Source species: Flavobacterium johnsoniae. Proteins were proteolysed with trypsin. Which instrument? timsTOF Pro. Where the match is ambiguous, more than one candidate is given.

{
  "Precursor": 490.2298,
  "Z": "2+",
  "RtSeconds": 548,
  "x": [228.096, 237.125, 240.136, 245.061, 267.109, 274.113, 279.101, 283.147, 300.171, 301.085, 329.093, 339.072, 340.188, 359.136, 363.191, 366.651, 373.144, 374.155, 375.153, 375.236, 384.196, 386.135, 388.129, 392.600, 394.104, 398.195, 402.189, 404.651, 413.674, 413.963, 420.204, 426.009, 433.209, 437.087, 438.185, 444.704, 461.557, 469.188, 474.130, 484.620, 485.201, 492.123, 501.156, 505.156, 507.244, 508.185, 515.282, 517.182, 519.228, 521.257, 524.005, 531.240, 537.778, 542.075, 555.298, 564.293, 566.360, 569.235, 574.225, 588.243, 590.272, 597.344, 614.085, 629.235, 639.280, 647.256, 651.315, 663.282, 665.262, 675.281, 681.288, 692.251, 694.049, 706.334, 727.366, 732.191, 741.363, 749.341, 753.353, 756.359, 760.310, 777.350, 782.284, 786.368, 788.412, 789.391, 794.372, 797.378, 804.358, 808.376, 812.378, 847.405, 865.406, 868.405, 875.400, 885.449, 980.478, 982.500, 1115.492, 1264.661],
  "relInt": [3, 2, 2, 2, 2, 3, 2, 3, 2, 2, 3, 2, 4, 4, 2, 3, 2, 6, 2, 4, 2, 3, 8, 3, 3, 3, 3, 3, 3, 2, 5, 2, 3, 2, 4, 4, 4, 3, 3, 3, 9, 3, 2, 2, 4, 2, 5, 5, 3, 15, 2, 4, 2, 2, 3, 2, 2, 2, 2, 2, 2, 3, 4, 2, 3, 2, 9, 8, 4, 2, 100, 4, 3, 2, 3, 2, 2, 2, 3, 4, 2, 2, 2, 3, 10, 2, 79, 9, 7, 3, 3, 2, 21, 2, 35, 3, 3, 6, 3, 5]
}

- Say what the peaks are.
  - y6, 681.288
- y7, 794.372
- y8, 865.406
- y5, 521.257
- y6-H2O, 663.282
- y4, 420.204
- y8++, 433.209
- internal-TGSE, 375.153
- y8-H2O, 847.405
- y3, 363.191
- y7-NH3, 777.350

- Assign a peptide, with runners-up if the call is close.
  NAIC[+57.0215]TGSEK
Reliability: 0.99

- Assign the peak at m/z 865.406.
  What appears at m/z 865.406 is y8, namely the last 8 residues (AICTGSEK), charge 1+.